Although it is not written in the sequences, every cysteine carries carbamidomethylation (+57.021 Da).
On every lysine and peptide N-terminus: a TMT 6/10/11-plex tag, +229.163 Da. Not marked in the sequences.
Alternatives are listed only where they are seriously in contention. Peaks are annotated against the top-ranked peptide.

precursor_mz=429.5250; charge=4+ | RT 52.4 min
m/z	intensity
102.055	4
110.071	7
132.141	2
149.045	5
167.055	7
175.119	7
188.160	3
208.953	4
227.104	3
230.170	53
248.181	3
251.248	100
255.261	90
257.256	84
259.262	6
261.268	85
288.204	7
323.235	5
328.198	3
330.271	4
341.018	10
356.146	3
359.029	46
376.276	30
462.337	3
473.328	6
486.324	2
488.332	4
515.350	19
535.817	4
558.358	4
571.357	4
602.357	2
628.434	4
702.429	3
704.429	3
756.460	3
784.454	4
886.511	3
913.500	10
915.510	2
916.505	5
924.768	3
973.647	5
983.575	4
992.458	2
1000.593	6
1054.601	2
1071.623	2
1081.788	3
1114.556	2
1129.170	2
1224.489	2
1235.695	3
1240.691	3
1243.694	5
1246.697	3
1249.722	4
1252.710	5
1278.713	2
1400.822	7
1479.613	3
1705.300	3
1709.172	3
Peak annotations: imm E = 102.055; cleaved tag = 230.170; y3++ = 323.235; y1 = 376.276; y2-NH3 = 515.350; b6++ = 535.817; y3-NH3 = 628.434; y5-NH3 = 886.511; y6-NH3 = 983.575; y6 = 1000.593; y7-NH3 = 1054.601; y7 = 1071.623
Peptide call: GKAPEEIRK (0.90)
Modified residues: only the fixed ones
Elemental formula: C68[13C]12H138N17[15N]3O20
Calculated mass: 1714.0710 Da
Mass error: -0.1 ppm
Cleavages seen: 4 of 8

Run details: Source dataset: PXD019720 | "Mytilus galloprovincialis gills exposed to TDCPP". Sample organism: Mytilus galloprovincialis. Recorded for this sample: run type: fraction series; material: gills; mixed conditions: control, solvent control (acetone) and TDCPP 10 µg/L at 7 and 28 days; extract: high pH reversed-phase peptide fraction; fraction: fraction 5. Digestion of the proteins employed trypsin. The instrument used was LTQ Orbitrap Elite.